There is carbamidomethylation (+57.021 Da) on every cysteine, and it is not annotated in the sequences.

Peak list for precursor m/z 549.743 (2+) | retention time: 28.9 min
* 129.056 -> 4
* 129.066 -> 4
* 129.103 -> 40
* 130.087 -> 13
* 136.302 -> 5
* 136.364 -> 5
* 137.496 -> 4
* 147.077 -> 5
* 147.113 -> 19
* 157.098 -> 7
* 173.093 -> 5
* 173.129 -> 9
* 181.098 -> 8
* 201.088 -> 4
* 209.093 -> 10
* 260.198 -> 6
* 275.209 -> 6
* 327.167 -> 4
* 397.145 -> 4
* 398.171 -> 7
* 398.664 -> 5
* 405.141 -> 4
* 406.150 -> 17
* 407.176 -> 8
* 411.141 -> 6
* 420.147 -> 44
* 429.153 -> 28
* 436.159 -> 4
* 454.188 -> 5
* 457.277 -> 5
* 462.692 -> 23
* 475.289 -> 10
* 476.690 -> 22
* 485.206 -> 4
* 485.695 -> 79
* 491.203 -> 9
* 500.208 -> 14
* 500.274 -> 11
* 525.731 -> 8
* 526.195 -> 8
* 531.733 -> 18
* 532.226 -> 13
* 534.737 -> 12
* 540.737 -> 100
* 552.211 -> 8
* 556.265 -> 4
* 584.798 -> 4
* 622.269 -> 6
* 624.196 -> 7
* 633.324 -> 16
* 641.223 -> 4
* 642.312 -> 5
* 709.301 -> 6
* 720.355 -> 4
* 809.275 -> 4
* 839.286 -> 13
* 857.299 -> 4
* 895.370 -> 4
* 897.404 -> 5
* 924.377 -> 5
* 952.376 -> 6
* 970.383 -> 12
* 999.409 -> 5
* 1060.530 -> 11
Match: VGENADSQIK + a calcium ion in place of two protons (+37.947 Da) (site open)
Probability correct: 90%
Also possible: -
From protein: Histone H1.0 (H1-0, P07305) | Residues: 60-69
Labelled peaks:
- a2, 129.103
- y1-NH3, 130.087
- y1, 147.113
- b2, 157.098
- y2, 260.198
- y7-H2O 2+, 398.171
- y7-NH3 2+, 398.664
- y7 2+, 407.176
- y4-H2O, 457.277
- y8-H2O 2+, 462.692
- y4, 475.289
- y9-H2O 2+, 491.203
- y9 2+, 500.208
- p-H2O 2+, 540.737
- b6, 624.196
- b8, 839.286
- y8-H2O, 924.377
- b9, 952.376
- y9, 999.409

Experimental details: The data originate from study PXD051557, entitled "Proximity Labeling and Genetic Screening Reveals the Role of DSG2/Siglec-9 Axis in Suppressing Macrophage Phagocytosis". Source organism: Homo sapiens. The sample: strain: A375 melanoma cell line; material: cells; extract: streptavidin enrichment of biotinylated proteins. The proteins had been digested by trypsin. MS2 spectra: HCD, acquired on Q Exactive.